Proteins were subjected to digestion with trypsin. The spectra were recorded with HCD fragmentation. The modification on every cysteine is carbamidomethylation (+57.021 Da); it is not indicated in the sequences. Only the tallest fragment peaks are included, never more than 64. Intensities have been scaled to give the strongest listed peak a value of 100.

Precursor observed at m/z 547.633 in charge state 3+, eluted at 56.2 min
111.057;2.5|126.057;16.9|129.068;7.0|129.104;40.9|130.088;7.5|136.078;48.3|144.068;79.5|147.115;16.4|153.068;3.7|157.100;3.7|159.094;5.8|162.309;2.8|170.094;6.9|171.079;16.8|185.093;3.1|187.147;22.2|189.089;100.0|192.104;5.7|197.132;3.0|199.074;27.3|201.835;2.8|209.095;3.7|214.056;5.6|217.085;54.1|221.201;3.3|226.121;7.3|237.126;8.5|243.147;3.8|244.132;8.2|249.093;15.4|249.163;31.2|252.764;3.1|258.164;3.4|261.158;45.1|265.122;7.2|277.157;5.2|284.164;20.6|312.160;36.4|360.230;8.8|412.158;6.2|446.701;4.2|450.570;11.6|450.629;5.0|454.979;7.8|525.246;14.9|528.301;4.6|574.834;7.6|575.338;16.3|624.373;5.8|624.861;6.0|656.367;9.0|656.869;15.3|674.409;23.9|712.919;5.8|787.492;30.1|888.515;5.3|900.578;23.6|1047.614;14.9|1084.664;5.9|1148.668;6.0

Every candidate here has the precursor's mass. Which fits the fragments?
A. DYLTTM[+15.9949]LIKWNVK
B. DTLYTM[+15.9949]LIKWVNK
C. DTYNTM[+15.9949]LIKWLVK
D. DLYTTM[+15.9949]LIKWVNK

(B)

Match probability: 0.99
Identified fragments:
ion	m/z
y1	147.115
y2	261.158
y3	360.230
y5	674.409
y6	787.492
y7	900.578
y8	1047.614
y9	1148.668
y9^2+	574.834
y10^2+	656.367
y11^2+	712.919
b2	217.085
y1-18	129.104
y1-17	130.088
y2-18	243.147
y2-17	244.132
y4-18	528.301
y9-64	1084.664
y10-64^2+	624.373
b2-18	199.074
b3-18	312.160
a2	189.089
internal YT-28	237.126
internal TM[+15.9949]	249.093
internal LY-28	249.163
internal YT	265.122
internal LY	277.157
internal YTM[+15.9949]	412.158
internal LYTM[+15.9949]	525.246
imm. Y	136.078
imm. W	159.094